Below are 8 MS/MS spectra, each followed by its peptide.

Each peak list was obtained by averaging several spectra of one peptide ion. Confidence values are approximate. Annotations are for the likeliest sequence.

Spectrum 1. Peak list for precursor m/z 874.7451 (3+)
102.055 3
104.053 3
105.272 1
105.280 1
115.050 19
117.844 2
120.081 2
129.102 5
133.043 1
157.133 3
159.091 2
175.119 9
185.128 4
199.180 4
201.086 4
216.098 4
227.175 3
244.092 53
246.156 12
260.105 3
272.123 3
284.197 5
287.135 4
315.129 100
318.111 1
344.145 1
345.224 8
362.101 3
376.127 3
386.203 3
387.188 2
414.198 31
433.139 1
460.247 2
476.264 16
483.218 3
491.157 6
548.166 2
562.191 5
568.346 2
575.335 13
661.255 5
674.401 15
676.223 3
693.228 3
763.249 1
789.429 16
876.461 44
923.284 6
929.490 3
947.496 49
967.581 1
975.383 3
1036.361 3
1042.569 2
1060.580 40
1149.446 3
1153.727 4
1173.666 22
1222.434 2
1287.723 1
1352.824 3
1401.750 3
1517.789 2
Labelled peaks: y1 +R = 175.119, y2 +A = 246.156, y3 +V = 345.224, y4 +M = 476.264, y5 +V = 575.335, y6 +V = 674.401, y7 +D = 789.429, y8 +S = 876.461, y9 +A = 947.496, y10 +L = 1060.580, y11 +I = 1173.666, b1 +(+43.01)-A = 115.050, b2 +E = 244.092, b3 +A = 315.129, b4 +V = 414.198, b6 +C(+57.02)S = 661.255, b9 +QDA = 975.383, y9-H2O = 929.490, y10-H2O = 1042.569, a2 = 216.098, a3 = 287.135, a4 = 386.203, int. LA-CO = 157.133, int. LA = 185.128, int. II-CO = 199.180, int. EA = 201.086, int. II = 227.175, int. VC(+57.02) = 260.105, int. DAM = 318.111, int. DDI = 344.145, int. MDD = 362.101, int. C(+57.02)SQ = 376.127, int. LASD = 387.188, int. DAMD = 433.139, int. C(+57.02)SQD = 491.157, imm. E = 102.055, imm. M = 104.053, imm. C(cam) = 133.043
Rank 1: (+43.01)-AEAVC(+57.02)SQDAMDDIILASDVVMVAR
Certainty: 0.99
Alternatives: n/a

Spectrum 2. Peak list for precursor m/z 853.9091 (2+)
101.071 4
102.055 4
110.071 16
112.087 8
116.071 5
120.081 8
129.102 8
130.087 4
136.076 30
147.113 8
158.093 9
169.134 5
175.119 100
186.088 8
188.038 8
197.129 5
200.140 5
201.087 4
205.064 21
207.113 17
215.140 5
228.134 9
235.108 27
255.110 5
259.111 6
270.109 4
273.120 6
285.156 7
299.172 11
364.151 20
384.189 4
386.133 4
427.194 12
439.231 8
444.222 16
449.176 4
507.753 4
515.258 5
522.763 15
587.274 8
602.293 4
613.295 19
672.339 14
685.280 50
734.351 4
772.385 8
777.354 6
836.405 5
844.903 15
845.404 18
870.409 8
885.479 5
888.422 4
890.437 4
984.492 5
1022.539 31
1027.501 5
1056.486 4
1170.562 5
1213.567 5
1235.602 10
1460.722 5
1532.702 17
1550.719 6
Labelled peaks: y1 +R = 175.119, y4 +PGD = 444.222, y5 +A = 515.258, y6 +S = 602.293, y9 +LGL = 885.479, y10 +H = 1022.539, y13++ +IAD(+21.98) = 672.339, b2 +YA = 235.108, b3 +E = 364.151, b6 +IAD(+21.98) = 685.280, b15 = 1532.702, y1-NH3 = 158.093, y2-NH3 = 273.120, y4-NH3 = 427.194, y12-NH3 = 1213.567, a2 = 207.113, parent-H2O++ = 844.903, parent-NH3++ = 845.404, int. AE = 201.087, int. PGD = 270.109, imm. E = 102.055, imm. H = 110.071, imm. R-NH3 = 112.087, imm. Y = 136.076
Rank 1: YAEIADHLGLSAPGDR plus a sodium ion in place of a proton (+21.982 Da), site not determined
Certainty: 0.99
Alternatives: n/a

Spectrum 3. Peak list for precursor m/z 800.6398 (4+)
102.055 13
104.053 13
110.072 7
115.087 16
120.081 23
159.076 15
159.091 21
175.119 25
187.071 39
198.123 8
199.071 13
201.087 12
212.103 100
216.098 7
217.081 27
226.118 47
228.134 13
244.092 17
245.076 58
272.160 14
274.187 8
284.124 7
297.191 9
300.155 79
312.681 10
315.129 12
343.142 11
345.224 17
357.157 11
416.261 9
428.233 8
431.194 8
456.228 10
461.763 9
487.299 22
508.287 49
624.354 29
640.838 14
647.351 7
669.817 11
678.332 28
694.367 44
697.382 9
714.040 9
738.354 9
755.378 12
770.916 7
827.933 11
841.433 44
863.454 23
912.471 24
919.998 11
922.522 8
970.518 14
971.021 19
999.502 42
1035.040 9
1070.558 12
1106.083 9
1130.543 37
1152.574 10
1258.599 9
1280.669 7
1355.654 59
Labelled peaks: y1 +R = 175.119, y2 +V = 274.187, y3 +A = 345.224, y4 +Y = 508.287, y5 +W = 694.367, y6 +F = 841.433, y7 +A = 912.471, y8 +S = 999.502, y9 +M = 1130.543, y10 +Q = 1258.599, y11 +P = 1355.654, y11++ = 678.332, y11-NH3++ = 669.817, int. GEI = 300.155, int. ENA = 315.129, int. PQM = 357.157, imm. E = 102.055, imm. M = 104.053, imm. F = 120.081, imm. W = 159.091
Rank 1: IAATM(+15.99)ENAQKGEIM(+15.99)PNIPQMSAFWYAVR
Certainty: 0.85
Alternatives: n/a

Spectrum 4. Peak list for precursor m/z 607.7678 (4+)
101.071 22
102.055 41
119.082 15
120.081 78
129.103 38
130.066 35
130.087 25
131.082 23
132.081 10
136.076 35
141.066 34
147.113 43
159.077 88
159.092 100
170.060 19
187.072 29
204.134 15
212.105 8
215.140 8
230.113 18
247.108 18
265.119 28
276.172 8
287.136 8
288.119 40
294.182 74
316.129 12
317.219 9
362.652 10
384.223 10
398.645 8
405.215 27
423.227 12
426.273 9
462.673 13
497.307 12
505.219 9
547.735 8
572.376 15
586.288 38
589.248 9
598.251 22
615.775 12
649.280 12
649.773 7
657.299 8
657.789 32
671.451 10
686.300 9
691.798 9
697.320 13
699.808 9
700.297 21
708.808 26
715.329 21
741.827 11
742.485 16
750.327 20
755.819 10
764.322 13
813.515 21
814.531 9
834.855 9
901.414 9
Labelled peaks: y1 +K = 147.113, y2 +F = 294.182, y3 +E = 423.227, y4 +Y = 586.288, y5 +E = 715.329, y6 +W = 901.414, b2 +GE = 187.072, b3 +T = 288.119, y1-H2O = 129.103, y1-NH3 = 130.087, y2-H2O = 276.172, y3-H2O = 405.215, y5-H2O = 697.320, a2 = 159.077, int. TQ-H2O = 212.105, int. LT = 215.140, int. TQ = 230.113, int. WE = 316.129, imm. Q = 101.071, imm. E = 102.055, imm. F = 120.081, imm. Y = 136.076, imm. W = 159.092
Rank 1: GETQINDQLTGFGQWEYEFK with a potassium ion in place of a proton (+37.956 Da) (unlocalised)
Certainty: 0.90
Alternatives: n/a

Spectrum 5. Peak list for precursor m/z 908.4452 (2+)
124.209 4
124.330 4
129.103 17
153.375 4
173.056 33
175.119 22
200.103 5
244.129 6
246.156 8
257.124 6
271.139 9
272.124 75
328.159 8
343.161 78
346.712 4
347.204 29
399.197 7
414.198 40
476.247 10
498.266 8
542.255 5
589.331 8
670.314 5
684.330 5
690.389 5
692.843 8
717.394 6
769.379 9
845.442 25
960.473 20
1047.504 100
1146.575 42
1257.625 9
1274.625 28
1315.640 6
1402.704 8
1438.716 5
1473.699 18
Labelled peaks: y1 +R = 175.119, y2 +A = 246.156, y3 +T = 347.204, y4 +E = 476.247, y5 +L = 589.331, y6 +Q = 717.394, y7 +Q = 845.442, y8 +D = 960.473, y9 +S = 1047.504, y10 +V = 1146.575, y11 +Q = 1274.625, y12 +Q = 1402.704, b1 +(+43.01)-E = 173.056, b2 +V = 272.124, b3 +A = 343.161, b4 +A = 414.198, b5 +Q = 542.255, b6 +Q = 670.314, b7 +V = 769.379, y12-H2O++ = 692.843, a2 = 244.129, int. AQ = 200.103, int. QQ = 257.124, int. AAQ = 271.139, int. AQQ = 328.159, int. AAQQ = 399.197
Rank 1: (+43.01)-EVAAQQVSDQQLETAR
Certainty: 0.99
Alternatives: n/a

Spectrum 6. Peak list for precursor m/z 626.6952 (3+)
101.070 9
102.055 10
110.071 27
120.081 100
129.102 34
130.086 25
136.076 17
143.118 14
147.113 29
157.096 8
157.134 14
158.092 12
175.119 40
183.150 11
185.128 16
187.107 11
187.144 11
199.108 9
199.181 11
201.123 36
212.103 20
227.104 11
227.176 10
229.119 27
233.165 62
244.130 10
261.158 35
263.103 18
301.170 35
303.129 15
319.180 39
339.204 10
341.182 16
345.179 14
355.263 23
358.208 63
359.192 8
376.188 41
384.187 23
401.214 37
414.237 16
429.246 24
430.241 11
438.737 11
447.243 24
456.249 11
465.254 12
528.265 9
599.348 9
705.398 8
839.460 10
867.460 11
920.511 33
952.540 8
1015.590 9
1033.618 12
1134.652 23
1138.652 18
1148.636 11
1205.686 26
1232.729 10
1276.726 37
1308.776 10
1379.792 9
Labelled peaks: y1 +K = 147.113, y3 +PN = 358.208, y4 +A = 429.246, y6 +GI = 599.348, b2 +LF = 261.158, b8 = 867.460, y1-H2O = 129.102, y1-NH3 = 130.086, y2-NH3 = 244.130, y3-NH3 = 341.182, b11-H2O = 1148.636, a2 = 233.165, a8 = 839.460, int. GIAP = 339.204, imm. F = 120.081
Rank 1: LFDIIAATISVLGIAPNK plus a sodium ion in place of a proton (+21.982 Da), site not determined
Certainty: 0.90
Alternatives: n/a

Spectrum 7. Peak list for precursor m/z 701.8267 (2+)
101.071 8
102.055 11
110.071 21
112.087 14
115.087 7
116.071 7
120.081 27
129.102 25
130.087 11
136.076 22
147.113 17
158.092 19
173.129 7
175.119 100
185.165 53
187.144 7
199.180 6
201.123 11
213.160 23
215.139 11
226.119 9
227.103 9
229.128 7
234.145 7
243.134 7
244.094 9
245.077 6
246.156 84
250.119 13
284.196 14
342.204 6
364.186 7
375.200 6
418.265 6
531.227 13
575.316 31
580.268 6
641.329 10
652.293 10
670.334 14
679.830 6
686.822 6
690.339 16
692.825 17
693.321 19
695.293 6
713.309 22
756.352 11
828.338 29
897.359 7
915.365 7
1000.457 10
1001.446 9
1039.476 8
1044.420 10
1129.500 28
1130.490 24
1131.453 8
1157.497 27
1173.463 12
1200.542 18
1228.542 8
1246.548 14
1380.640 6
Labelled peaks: y1 +R = 175.119, y2 +A = 246.156, y3 +E = 375.200, y5 +SI = 575.316, y6 +D = 690.339, y9 +FSD = 1039.476, y11++ +IE(+21.98) = 652.293, b2 +VI = 213.160, b3 +E(+21.98) = 364.186, b6 +FSD = 713.309, b7 +D = 828.338, b8 +S = 915.365, b10 +IE = 1157.497, b11 +A = 1228.542, y1-NH3 = 158.092, y2-NH3 = 229.128, y10-NH3 = 1173.463, b5-H2O = 580.268, b6-H2O = 695.293, b8-H2O = 897.359, a2 = 185.165, a10 = 1129.500, a11 = 1200.542, parent-H2O++ = 692.825, parent-NH3++ = 693.321, int. SI-CO = 173.129, int. SI = 201.123, int. IE-CO = 215.139, int. IE = 243.134, imm. E = 102.055, imm. R-NH3 = 112.087, imm. F = 120.081, a10 iso1 = 1130.490
Rank 1: VIEFSDDSIEAR, carrying a sodium ion in place of a proton (+21.982 Da) at an undetermined site
Certainty: 0.99
Alternatives: n/a

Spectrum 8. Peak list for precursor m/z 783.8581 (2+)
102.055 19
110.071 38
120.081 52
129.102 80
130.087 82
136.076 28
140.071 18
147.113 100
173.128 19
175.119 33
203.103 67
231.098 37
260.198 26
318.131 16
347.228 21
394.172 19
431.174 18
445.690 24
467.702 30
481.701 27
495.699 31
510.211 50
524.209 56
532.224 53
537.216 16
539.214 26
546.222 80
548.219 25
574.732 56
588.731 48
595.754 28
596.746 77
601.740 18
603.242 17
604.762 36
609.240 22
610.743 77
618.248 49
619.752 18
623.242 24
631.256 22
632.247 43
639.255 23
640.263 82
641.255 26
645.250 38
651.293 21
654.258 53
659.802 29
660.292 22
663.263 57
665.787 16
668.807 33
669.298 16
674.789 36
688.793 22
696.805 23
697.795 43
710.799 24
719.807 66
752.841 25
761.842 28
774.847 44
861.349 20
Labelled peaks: y1 +K = 147.113, y2 +L = 260.198, y3 +S = 347.228, y11++ = 668.807, b2 +TE = 231.098, b3 +S = 318.131, y1-H2O = 129.102, y1-NH3 = 130.087, y11-H2O++ = 659.802, y11-NH3++ = 660.292, a2 = 203.103, parent-H2O++ = 774.847, imm. E = 102.055, imm. F = 120.081, y11++ iso1 = 669.298
Rank 1: TESFAQLFEESLK + a potassium ion in place of a proton (+37.956 Da) (site open)
Certainty: 0.90
Alternatives: n/a

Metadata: Organism of origin: Escherichia coli. Note that fragmentation was by HCD.